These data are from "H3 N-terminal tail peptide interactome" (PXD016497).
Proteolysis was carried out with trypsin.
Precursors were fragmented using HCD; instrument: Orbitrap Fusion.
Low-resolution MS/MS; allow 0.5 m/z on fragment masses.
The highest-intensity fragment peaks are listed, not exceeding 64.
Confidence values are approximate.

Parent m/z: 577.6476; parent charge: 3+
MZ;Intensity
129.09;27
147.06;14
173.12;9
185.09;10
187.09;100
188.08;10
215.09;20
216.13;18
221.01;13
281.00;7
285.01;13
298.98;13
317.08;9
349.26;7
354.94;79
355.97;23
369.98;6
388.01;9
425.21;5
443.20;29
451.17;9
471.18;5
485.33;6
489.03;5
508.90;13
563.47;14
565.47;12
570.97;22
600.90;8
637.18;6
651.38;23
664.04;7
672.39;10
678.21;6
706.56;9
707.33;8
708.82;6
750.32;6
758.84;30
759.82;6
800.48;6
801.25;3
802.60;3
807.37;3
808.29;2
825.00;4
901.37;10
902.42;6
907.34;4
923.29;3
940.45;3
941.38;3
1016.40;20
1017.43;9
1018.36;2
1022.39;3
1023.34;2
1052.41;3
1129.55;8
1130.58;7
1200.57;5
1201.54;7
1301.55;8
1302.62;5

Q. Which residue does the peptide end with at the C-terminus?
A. K, that is, lysine.

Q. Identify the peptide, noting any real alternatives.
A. TLSQTAIDTQTKPQAK (prob. 99%)

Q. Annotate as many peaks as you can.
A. a2 = 187.09; y14 2+ = 758.84; y4 = 443.20; y1-H2O = 129.09; y12 2+ = 651.38; y9 = 1016.40; b2 = 215.09; y1 = 147.06; y9 2+ = 508.90; y10 2+ = 565.47; y6 = 672.39; y8 = 901.37; y13-H2O 2+ = 706.56; y9 isotope = 1017.43; y8 2+ = 451.17; y11 2+ = 600.90; y10 = 1129.55; y12 = 1301.55; y10 isotope = 1130.58; y8 isotope = 902.42; y7 = 800.48; y4-H2O = 425.21; y11 = 1200.57; y12 isotope = 1302.62

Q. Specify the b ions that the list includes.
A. b2.

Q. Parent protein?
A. Nuclear pore complex protein Nup214 (nup214.L, Q9PVZ2), residues 918 to 933 (not unique: other genes encoding it, 1).